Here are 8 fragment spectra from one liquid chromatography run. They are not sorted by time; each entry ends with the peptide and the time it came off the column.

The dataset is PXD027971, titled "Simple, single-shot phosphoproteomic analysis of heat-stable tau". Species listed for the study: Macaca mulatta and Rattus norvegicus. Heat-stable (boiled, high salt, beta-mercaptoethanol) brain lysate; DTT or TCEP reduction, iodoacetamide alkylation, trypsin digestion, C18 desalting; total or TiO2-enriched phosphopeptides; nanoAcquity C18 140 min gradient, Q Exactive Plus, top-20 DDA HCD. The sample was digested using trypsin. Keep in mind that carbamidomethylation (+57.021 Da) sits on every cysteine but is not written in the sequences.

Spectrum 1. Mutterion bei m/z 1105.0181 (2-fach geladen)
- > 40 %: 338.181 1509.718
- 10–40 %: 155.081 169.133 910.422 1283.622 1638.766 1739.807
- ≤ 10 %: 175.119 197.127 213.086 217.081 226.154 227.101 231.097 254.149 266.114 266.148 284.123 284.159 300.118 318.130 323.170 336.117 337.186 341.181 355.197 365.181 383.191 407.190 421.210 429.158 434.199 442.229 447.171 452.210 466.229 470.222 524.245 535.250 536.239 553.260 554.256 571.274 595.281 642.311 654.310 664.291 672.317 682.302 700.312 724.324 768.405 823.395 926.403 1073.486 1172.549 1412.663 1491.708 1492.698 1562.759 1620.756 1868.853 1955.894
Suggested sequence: GPVSETEPEPLYSVEAADYR [high]
Peaks accounted for:
155.081: b2+
169.133: internal-PV-CO
175.119: y1+
197.127: internal-PV
213.086: internal-ET-H2O
217.081: internal-SE
226.154: a3+
227.101: internal-EP
231.097: internal-ET
254.149: b3+
266.148: internal-PVS-H2O
284.159: internal-PVS
300.118: internal-SET-H2O
318.130: internal-SET
323.170: b4-H2O+
338.181: y2+
341.181: b4+
442.229: a5+
447.171: internal-SETE
452.210: b5-H2O+
470.222: b5+
524.245: y4+
553.260: b6-H2O+
571.274: b6+
595.281: y5+
642.311: y11++
672.317: a7+
682.302: b7-H2O+
700.312: b7+
724.324: y6+
823.395: y7+
910.422: y8+
926.403: b9+
1073.486: y9+
1283.622: y11+
1412.663: y12+
1491.708: y13-H2O+
1492.698: y13-NH3+
1509.718: y13+
1620.756: y14-H2O+
1638.766: y14+
1739.807: y15+
1868.853: y16+
1955.894: y17+
RT (min): 112.9

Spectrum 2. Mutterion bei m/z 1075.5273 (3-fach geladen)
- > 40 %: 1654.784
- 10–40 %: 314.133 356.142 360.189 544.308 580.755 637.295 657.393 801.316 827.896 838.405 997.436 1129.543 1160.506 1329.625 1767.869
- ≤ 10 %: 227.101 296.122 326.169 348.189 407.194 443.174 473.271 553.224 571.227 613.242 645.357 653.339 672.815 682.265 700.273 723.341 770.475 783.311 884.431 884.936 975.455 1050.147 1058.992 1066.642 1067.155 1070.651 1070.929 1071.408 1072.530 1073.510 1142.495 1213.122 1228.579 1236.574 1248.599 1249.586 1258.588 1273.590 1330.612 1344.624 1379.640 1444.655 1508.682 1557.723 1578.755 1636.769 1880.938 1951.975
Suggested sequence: SPEEGAETPVYLALLPLDAEGPHGQFVMEK [fairly high]; PSEEGAETPVYLALLPLDAEGPHGQFVMEK [very low]
Peaks accounted for, taking the likeliest candidate:
227.101: internal-PE
296.122: b3-H2O+
314.133: b3+
326.169: internal-PLD
348.189: internal-YLA
356.142: internal-PEE
360.189: internal-PVY
407.194: y3+
443.174: b4+
473.271: internal-PVYL
544.308: internal-PVYLA
553.224: b6-H2O+
571.227: b6+
613.242: internal-PEEGAE
653.339: y5+
657.393: internal-PVYLAL
682.265: b7-H2O+
700.273: b7+
783.311: b8-H2O+
801.316: b8+
827.896: y15++
838.405: y7+
884.431: y16++
884.936: y16++ isotope
975.455: y8+
997.436: b10+
1072.530: y9+
1129.543: y10+
1142.495: b11-H2O+
1160.506: b11+
1258.588: y11+
1273.590: b12+
1329.625: y12+
1344.624: b13+
1444.655: y13+
1557.723: y14+
1636.769: y15-H2O+
1654.784: y15+
1767.869: y16+
1880.938: y17+
1951.975: y18+
RT (min): 159.6

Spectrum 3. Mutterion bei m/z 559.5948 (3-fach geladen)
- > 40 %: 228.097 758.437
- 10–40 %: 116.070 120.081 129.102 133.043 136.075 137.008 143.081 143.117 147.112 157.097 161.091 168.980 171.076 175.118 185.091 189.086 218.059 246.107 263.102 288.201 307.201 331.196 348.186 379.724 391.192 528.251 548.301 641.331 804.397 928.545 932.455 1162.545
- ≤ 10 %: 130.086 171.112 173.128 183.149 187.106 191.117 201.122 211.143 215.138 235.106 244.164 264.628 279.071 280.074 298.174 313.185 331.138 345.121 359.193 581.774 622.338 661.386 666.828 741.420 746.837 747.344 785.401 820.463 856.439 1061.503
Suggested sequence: SPCGLTEQYLHTDR [high]
Peaks accounted for:
133.043: immonium C(cam)
136.075: immonium Y
157.097: a2+
175.118: y1+
185.091: b2+
264.628: y4++
345.121: b3+
391.192: y3+
528.251: y4+
581.774: y9++
641.331: y5+
666.828: y11++
746.837: y12++
747.344: y12++ isotope
804.397: y6+
932.455: y7+
1061.503: y8+
1162.545: y9+
RT (min): 89.0

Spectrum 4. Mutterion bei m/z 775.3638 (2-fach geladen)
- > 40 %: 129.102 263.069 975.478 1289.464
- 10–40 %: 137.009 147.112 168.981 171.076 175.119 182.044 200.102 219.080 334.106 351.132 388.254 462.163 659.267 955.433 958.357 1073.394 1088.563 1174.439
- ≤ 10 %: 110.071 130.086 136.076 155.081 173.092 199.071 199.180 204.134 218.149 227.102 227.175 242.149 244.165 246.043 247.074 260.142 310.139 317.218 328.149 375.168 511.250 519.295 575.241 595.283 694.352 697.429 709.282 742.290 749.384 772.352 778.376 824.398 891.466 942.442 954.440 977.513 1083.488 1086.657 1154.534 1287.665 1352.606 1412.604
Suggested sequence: DM[Oxidation]AQLPETEMALGK [high]
Peaks accounted for:
129.102: y1-H2O+
130.086: y1-NH3+
147.112: y1+
199.071: b2-CH4SO+
204.134: y2+
242.149: internal-ALG
263.069: b2+
310.139: internal-PET-H2O
317.218: y3+
328.149: internal-PET
334.106: b3+
388.254: y4+
462.163: b4+
511.250: b5-CH4SO+
519.295: y5+
575.241: b5+
659.267: internal-PETEMA
749.384: y7+
975.478: y9+
1088.563: y10+
1287.665: y12+
RT (min): 91.2

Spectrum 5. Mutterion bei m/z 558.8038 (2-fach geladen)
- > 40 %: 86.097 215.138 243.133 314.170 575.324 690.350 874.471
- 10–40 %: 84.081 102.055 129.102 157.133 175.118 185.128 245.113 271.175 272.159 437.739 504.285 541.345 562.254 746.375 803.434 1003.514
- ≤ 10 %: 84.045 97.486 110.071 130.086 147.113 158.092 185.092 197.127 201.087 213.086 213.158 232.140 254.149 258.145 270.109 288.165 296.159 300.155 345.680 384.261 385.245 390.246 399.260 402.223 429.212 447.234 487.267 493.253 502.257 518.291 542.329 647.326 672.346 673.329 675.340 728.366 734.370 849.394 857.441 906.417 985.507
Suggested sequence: LEALDANSRK [high]
Peaks accounted for:
84.045: immonium E-H2O
84.081: immonium K-NH3
86.097: immonium L/I
102.055: immonium E
129.102: y1-H2O+
130.086: y1-NH3+
147.113: y1+
157.133: internal-AL-CO
185.128: internal-AL
201.087: internal-EA
215.138: a2+
243.133: b2+
288.165: y5++
296.159: b3-H2O+
300.155: internal-ALD
314.170: b3+
345.680: y6++
390.246: y3+
402.223: y7++
437.739: y8++
493.253: y9-H2O++
502.257: y9++
504.285: y4+
575.324: y5+
672.346: y6-H2O+
673.329: y6-NH3+
690.350: y6+
803.434: y7+
857.441: y8-NH3+
874.471: y8+
985.507: y9-H2O+
1003.514: y9+
Likely co-fragmented peptide: DPGDSEELTR/2 at m/z 559.75, with y1+ 175.118, b2+ 213.086, b3+ 270.109, y4+ 518.291, y6+ 734.370, y7+ 849.394, y8+ 906.417
RT (min): 39.2

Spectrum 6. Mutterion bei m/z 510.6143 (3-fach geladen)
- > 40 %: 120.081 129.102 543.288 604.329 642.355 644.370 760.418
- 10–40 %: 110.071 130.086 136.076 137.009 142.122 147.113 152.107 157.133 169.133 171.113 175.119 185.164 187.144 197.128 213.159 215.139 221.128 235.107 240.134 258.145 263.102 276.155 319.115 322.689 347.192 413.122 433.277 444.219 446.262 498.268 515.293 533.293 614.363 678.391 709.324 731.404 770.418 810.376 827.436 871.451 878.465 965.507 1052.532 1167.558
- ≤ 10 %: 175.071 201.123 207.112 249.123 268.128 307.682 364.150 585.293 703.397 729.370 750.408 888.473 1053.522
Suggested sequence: TREGVVQGVASVAEK [high]
Peaks accounted for:
129.102: y1-H2O+
130.086: y1-NH3+
147.113: y1+
258.145: y2-H2O+
276.155: y2+
347.192: y3+
444.219: b4+
446.262: y4+
515.293: a5+
533.293: y5+
543.288: b5+
604.329: y6+
614.363: a6+
642.355: b6+
703.397: y7+
760.418: y8+
770.418: b7+
827.436: b8+
871.451: y9-NH3+
888.473: y9+
Likely co-fragmented peptide: LTFDSSFSPNTGKK/3 at m/z 510.26, with b2+ 215.139, y4+ 433.277, y6+ 644.370, y7+ 731.404, y9+ 965.507, y10+ 1052.532, y11+ 1167.558
RT (min): 84.5

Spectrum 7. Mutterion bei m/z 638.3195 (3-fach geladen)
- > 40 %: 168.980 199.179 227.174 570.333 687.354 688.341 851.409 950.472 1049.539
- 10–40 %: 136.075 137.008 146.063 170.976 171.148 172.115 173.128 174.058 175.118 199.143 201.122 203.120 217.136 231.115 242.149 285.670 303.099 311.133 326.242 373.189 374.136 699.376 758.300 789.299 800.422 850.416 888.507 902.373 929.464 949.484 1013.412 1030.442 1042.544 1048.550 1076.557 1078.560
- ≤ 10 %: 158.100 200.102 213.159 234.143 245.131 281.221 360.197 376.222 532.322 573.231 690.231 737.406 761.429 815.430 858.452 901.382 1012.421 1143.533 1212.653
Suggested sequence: [Acetyl]-MEAQAQGLLETEPLQGR [high]
Peaks accounted for:
146.063: a1+
174.058: b1+
175.118: y1+
285.670: y5++
303.099: b2+
360.197: y3+
374.136: b3+
570.333: y5+
573.231: b5+
699.376: y6+
800.422: y7+
929.464: y8+
1042.544: y9+
1212.653: y11+
RT (min): 136.5

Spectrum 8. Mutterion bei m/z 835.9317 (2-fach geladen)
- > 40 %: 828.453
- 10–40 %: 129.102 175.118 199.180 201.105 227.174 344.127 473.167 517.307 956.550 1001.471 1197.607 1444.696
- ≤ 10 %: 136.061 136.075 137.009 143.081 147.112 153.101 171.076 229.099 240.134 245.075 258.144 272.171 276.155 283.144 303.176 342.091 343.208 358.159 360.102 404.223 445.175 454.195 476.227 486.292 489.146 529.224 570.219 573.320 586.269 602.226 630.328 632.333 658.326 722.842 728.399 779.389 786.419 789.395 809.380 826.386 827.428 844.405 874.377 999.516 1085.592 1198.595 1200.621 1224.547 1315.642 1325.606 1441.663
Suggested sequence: IIEDDEKPVDLTAGR [high]
Peaks accounted for:
175.118: y1+
199.180: a2+
227.174: b2+
240.134: internal-EK-H2O
245.075: internal-ED
258.144: internal-EK
303.176: y3+
342.091: internal-EDD-H2O
358.159: internal-IED
360.102: internal-EDD
404.223: y4+
489.146: internal-EDDE
517.307: y5+
586.269: b5+
632.333: y6+
658.326: y12++
722.842: y13++
779.389: y14++
826.386: b7-NH3+
828.453: y8+
956.550: y9+
1085.592: y10+
1200.621: y11+
1315.642: y12+
1444.696: y13+
RT (min): 75.5